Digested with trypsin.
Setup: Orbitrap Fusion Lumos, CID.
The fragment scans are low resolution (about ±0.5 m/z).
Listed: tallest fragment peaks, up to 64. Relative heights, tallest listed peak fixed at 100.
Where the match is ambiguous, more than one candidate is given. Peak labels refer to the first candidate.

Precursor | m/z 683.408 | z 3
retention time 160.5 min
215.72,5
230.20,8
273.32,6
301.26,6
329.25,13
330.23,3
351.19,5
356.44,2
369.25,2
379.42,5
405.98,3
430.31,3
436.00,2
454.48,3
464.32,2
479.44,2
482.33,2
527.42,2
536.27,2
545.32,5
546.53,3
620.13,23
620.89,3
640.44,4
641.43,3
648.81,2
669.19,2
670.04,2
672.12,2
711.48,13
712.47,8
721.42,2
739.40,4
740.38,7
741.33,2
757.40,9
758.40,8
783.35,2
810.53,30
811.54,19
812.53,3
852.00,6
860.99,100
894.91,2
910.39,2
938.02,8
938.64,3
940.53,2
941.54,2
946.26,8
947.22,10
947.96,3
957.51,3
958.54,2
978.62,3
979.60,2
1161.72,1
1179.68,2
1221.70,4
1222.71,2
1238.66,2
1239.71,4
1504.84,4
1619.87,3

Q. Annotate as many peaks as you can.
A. y3 430.31; y3^2 215.72; y4 545.32; y4^2 273.32; y6 757.40; y8 957.51; y11 1238.66; y11^2 620.13; y16^2 860.99; b1 329.25; b4 640.44; b5 711.48; b6 810.53; b8 978.62; y6-H2O 739.40; y6-NH3 740.38; y8-NH3 940.53; y11-NH3 1221.70; y14-NH3 1504.84; a1 301.26; y6-NH3 M+1 741.33; b6 M+1 811.54; y8-NH3 M+1 941.54; y8 M+1 958.54; y11-NH3 M+1 1222.71

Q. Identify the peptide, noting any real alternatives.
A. [TMT6plex]-VPTLAVPAISLPDDVRR
Confidence: near certain, 99%

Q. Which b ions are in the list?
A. b1, b4, b5, b6 and b8.